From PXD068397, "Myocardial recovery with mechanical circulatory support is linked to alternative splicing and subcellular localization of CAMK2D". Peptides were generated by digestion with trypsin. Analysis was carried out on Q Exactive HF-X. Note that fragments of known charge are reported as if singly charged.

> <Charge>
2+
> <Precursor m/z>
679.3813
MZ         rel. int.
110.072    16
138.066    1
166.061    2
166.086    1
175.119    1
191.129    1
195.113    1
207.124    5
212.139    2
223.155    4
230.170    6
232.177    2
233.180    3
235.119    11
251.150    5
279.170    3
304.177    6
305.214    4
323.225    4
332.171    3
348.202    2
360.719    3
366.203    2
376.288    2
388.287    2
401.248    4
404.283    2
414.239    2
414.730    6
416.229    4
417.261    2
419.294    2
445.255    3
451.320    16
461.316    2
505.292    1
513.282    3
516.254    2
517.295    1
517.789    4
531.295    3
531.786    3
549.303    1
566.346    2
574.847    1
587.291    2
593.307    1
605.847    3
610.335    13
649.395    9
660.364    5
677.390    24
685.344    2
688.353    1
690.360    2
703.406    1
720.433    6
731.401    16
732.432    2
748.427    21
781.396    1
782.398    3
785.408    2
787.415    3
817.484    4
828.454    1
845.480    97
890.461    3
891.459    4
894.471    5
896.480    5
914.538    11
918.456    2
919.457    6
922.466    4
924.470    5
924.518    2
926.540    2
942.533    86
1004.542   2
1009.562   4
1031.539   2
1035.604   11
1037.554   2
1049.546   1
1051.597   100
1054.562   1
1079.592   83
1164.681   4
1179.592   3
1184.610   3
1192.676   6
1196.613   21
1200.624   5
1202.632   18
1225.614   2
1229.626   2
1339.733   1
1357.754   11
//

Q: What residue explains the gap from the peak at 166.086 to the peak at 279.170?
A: Subtraction gives 113.084, which matches the residue mass of leucine or isoleucine (L/I) (113.084).

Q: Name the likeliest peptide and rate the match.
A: [TMTpro]-RSEAPPHIF, probability 99%

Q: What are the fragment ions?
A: a7 at 1051.597, b5 at 845.480, b6 at 942.533, b7 at 1079.592, b3 at 677.390, b4 at 748.427, imm H at 110.072, b4-NH3 at 731.401, y5 at 610.335, a6 at 914.538, precursor at 1357.754, int PH at 235.119, a3 at 649.395, b5-NH3^2 at 414.730, b8 at 1192.676, a4 at 720.433, b3-NH3 at 660.364, int HI at 251.150, int PH-CO at 207.124, a5 at 817.484, intact tag at 305.214, a8 at 1164.681, y3 at 416.229, int HI-CO at 223.155, y4 at 513.282, b7-H2O^2 at 531.295, int PPH at 332.171, b7-NH3^2 at 531.786, y2 at 279.170, int PPHI at 445.255, int PHI at 348.202, b1 at 461.316, b6-H2O at 924.518, b4-NH3^2 at 366.203, b5-H2O^2 at 414.239, y1 at 166.086, b5-NH3 at 828.454, int PP at 195.113